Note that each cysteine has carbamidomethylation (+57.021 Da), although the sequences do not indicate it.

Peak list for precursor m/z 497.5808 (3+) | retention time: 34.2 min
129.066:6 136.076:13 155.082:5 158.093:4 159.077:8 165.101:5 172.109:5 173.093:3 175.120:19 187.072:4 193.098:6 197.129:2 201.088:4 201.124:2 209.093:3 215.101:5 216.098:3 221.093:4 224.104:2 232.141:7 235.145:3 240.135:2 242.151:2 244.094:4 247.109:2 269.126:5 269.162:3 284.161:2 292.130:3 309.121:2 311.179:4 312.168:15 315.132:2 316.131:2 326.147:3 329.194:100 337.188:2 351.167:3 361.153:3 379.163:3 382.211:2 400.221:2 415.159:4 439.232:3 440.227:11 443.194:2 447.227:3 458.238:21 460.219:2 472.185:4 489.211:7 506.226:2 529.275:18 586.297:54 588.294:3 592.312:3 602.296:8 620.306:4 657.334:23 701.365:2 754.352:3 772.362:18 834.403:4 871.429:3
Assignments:
| m/z | ion |
|---|---|
| 175.120 | y1 +R |
| 232.141 | y2 +G |
| 329.194 | y3 +P |
| 165.101 | y3++ |
| 458.238 | y4 +E |
| 529.275 | y5 +A |
| 586.297 | y6 +G |
| 657.334 | y7 +A |
| 772.362 | y8 +D |
| 871.429 | y9 +V |
| 129.066 | b2 +AG |
| 242.151 | b3 +L |
| 400.221 | b5 +SA |
| 620.306 | b7 +GY |
| 834.403 | b9 +VD |
| 158.093 | y1-NH3 |
| 312.168 | y3-NH3 |
| 440.227 | y4-H2O |
| 754.352 | y8-H2O |
| 382.211 | b5-H2O |
| 439.232 | b6-H2O |
| 602.296 | b7-H2O |
| 701.365 | b8-H2O |
| 592.312 | a7 |
| 155.082 | internal PG |
| 159.077 | internal SA |
| 173.093 | internal AE-CO |
| 187.072 | internal DA |
| 193.098 | internal GY-CO |
| 201.088 | internal AE |
| 201.124 | internal LS |
| 216.098 | internal SAG |
| 221.093 | internal GY |
| 244.094 | internal DAG |
| 292.130 | internal AGY |
| 315.132 | internal DAGA |
| 379.163 | internal SAGY |
| 136.076 | imm(Y) |
Peptide matches:
- AGLSAGYVDAGAEPGR (firm)
Matched intensity: 83%
Protein: Lysophospholipid acyltransferase LPCAT4 (LPCAT4, Q643R3)
Position in protein: 336-351
Protein's organism: Homo sapiens
Neutral mass: 1489.721 Da
Residues the ladder does not order: A1-G2, S4-A5, G6-Y7

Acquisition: Derived from Homo sapiens. enzyme=trypsin. MS/MS fragmentation: HCD.